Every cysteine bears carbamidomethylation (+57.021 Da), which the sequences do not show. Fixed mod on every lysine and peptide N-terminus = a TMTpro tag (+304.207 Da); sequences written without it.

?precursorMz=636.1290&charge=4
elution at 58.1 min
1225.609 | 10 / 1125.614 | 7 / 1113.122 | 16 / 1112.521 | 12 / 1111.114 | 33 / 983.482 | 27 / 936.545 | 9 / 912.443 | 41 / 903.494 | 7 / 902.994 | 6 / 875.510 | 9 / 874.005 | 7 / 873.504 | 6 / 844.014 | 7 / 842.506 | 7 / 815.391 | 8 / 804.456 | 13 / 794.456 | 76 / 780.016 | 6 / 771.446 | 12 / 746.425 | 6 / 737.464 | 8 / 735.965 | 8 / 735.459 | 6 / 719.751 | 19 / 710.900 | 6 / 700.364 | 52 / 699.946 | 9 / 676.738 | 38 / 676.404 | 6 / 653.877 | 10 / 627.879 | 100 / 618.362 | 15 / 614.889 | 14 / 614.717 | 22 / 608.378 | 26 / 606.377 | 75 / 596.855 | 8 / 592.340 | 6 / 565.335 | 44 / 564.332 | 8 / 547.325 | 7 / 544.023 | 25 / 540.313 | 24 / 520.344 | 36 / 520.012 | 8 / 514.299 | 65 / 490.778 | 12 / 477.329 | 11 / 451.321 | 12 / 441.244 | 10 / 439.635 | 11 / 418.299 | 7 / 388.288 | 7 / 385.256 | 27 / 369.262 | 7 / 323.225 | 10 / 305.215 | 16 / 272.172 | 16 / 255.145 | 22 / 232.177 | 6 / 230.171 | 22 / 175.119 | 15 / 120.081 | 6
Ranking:
1) KFKLEAPDADELPR (confidence 0.99)
Monoisotopic mass: 2540.4784 Da
Mass error: +3.3 ppm
Intensity explained: 43%
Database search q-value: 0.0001
Observed mass: 2540.487 Da
Annotation:
1225.609 | 10 <y11> / 1125.614 | 7 <n/a> / 1113.122 | 16 <n/a> / 1112.521 | 12 <y10> / 1111.114 | 33 <n/a> / 983.482 | 27 <y9> / 936.545 | 9 <n/a> / 912.443 | 41 <y8> / 903.494 | 7 <y13++ isotope> / 902.994 | 6 <y13++> / 875.510 | 9 <n/a> / 874.005 | 7 <n/a> / 873.504 | 6 <n/a> / 844.014 | 7 <n/a> / 842.506 | 7 <n/a> / 815.391 | 8 <y7> / 804.456 | 13 <n/a> / 794.456 | 76 <n/a> / 780.016 | 6 <b5++> / 771.446 | 12 <n/a> / 746.425 | 6 <n/a> / 737.464 | 8 <n/a> / 735.965 | 8 <n/a> / 735.459 | 6 <n/a> / 719.751 | 19 <b11+++> / 710.900 | 6 <n/a> / 700.364 | 52 <y6> / 699.946 | 9 <n/a> / 676.738 | 38 <b10+++> / 676.404 | 6 <n/a> / 653.877 | 10 <n/a> / 627.879 | 100 <n/a> / 618.362 | 15 <n/a> / 614.889 | 14 <n/a> / 614.717 | 22 <b8+++> / 608.378 | 26 <n/a> / 606.377 | 75 <n/a> / 596.855 | 8 <n/a> / 592.340 | 6 <n/a> / 565.335 | 44 <n/a> / 564.332 | 8 <n/a> / 547.325 | 7 <n/a> / 544.023 | 25 <b6+++> / 540.313 | 24 <n/a> / 520.344 | 36 <b5+++> / 520.012 | 8 <n/a> / 514.299 | 65 <y4> / 490.778 | 12 <n/a> / 477.329 | 11 <b4+++> / 451.321 | 12 <n/a> / 441.244 | 10 <n/a> / 439.635 | 11 <b3+++> / 418.299 | 7 <n/a> / 388.288 | 7 <n/a> / 385.256 | 27 <y3> / 369.262 | 7 <b1++> / 323.225 | 10 <n/a> / 305.215 | 16 <tag ion> / 272.172 | 16 <y2> / 255.145 | 22 <y2-NH3> / 232.177 | 6 <n/a> / 230.171 | 22 <n/a> / 175.119 | 15 <y1> / 120.081 | 6 <imm F>

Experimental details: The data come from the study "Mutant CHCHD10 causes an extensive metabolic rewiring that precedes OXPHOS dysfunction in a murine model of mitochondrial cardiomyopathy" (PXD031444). Species sampled: Mus musculus. Recorded for this sample: material: heart. Cleaved with trypsin. Measured on Orbitrap Fusion Lumos (HCD).